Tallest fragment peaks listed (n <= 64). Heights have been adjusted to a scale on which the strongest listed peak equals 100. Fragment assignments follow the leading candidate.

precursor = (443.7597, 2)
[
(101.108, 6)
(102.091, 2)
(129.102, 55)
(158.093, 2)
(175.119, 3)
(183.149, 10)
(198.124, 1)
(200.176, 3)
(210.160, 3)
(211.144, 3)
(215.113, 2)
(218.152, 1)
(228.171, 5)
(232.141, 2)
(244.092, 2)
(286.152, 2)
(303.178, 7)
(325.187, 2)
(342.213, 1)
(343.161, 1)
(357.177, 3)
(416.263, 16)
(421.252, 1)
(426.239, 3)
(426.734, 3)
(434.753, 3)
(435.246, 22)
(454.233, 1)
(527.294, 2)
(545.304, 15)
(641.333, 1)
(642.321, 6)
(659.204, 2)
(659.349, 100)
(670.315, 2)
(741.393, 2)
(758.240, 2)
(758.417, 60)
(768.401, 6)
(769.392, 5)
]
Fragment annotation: y1 175.119, y2 232.141, y3 303.178, y4 416.263, y5 545.304, y6 659.349, y7 758.417, b2 228.171, b3 342.213, y1-NH3 158.093, y2-NH3 215.113, y3-NH3 286.152, y5-H2O 527.294, y6-H2O 641.333, y6-NH3 642.321, y7-NH3 741.393, b2-H2O 210.160, b2-NH3 211.144, b3-NH3 325.187, b4-NH3 454.233, a1 101.108, a2 200.176, prec-H2O(2+) 434.753, prec-NH3(2+) 435.246, int(NE) 244.092, int(VNE) 343.161, int(NEI) 357.177
Interpretation: KVNEIAGR - almost certain
Modifications: none | Elemental formula: C37H67N13O12 | Calculated monoisotopic mass: 885.5032 Da | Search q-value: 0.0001 | Precursor neutral mass: 885.505 Da | Residues whose order the peaks leave open: none

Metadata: The study covers Nitratidesulfovibrio vulgaris str. Hildenborough and Methanococcus maripaludis S2. Conditions of this sample: treatment: monoculture; material: whole cells; medium: CCMA medium, anaerobic, 37 °C; time: stationary phase. Digestion was done with trypsin. Fragmentation was carried out by HCD, with Orbitrap Exploris 480 as the instrument.